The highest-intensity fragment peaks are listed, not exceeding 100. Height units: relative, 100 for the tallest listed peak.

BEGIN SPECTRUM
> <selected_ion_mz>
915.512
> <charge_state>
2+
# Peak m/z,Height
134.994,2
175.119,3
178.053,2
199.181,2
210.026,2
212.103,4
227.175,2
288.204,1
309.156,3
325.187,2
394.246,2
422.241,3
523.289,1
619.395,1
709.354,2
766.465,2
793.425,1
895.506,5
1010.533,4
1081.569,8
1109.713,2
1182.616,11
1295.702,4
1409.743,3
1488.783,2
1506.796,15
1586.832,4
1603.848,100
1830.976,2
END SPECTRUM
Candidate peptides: {"LLPPNLTADEFFAILR": "almost certain, 99%"}
Modifications: none | Elemental formula: C87H136N20O23 | Theoretical neutral mass: 1829.0087 Da | Share of listed intensity explained: 92% | Protein match: Nonsense-mediated mRNA decay protein 3 (UPF3, P48412) | Residues: 92-107 | Species: Saccharomyces cerevisiae | Measured neutral mass: 1829.009 Da | Stretches of unproven order: F12-I14
Ions assigned:
* 175.119 = y1
* 199.181 = a2
* 212.103 = PN internal
* 227.175 = b2
* 288.204 = y2
* 309.156 = PPN internal
* 325.187 = PNL internal
* 422.241 = LPPN internal
* 523.289 = PPNLT internal
* 619.395 = y5
* 766.465 = y6
* 793.425 = y14-H2O^2
* 895.506 = y7
* 1010.533 = y8
* 1081.569 = y9
* 1182.616 = y10
* 1295.702 = y11
* 1409.743 = y12
* 1488.783 = y13-H2O
* 1506.796 = y13
* 1586.832 = y14-NH3
* 1603.848 = y14

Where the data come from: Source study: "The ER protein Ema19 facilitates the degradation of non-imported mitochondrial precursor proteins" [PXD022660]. Species listed for the study: Chlamydomonas reinhardtii and Saccharomyces cerevisiae. Recorded for this sample: material: cell lysate; medium: full medium with 2% glucose; extract: GFP-Trap co-immunoprecipitation, on-bead tryptic digest. Protein digestion was performed with trypsin. The mass spectrometer used for acquisition was Q Exactive HF. Fragments with a clear isotope pattern were recalculated as singly charged ions.